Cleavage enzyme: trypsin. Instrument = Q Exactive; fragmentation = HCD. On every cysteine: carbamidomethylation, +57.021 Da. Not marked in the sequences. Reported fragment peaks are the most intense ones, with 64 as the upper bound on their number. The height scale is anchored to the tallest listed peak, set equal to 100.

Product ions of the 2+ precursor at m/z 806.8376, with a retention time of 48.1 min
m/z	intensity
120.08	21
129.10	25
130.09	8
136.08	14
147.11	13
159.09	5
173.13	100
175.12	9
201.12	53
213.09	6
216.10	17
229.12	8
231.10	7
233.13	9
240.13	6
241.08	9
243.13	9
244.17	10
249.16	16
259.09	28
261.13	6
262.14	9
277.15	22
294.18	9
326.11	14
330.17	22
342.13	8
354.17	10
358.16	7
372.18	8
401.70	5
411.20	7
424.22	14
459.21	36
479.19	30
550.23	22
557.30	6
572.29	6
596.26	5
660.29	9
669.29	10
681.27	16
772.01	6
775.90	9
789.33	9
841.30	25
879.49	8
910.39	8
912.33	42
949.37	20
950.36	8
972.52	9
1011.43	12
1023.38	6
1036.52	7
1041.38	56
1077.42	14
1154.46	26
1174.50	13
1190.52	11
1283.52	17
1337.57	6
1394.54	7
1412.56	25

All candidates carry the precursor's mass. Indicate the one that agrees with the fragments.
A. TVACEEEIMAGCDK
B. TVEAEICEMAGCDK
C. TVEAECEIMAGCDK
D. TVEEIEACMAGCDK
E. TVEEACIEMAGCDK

Candidate D. Looking at matched b and y ions, we get 7 for A, 9 for B, 9 for C, 15 for D and 11 for E.

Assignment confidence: 99%
Ion assignments: 147.11 [y1], 262.14 [y2], 479.19 [y4], 550.23 [y5], 681.27 [y6], 841.30 [y7], 912.33 [y8], 1041.38 [y9], 1154.46 [y10], 1283.52 [y11], 1412.56 [y12], 201.12 [b2], 330.17 [b3], 459.21 [b4], 572.29 [b5], 129.10 [y1-H2O], 130.09 [y1-NH3], 1023.38 [y9-H2O], 1394.54 [y12-H2O], 173.13 [a2], 229.12 [VE internal], 231.10 [EE-CO internal], 241.08 [EE-H2O internal], 243.13 [EI internal], 259.09 [EE internal], 354.17 [EEI-H2O internal], 358.16 [VEE internal], 372.18 [EEI internal]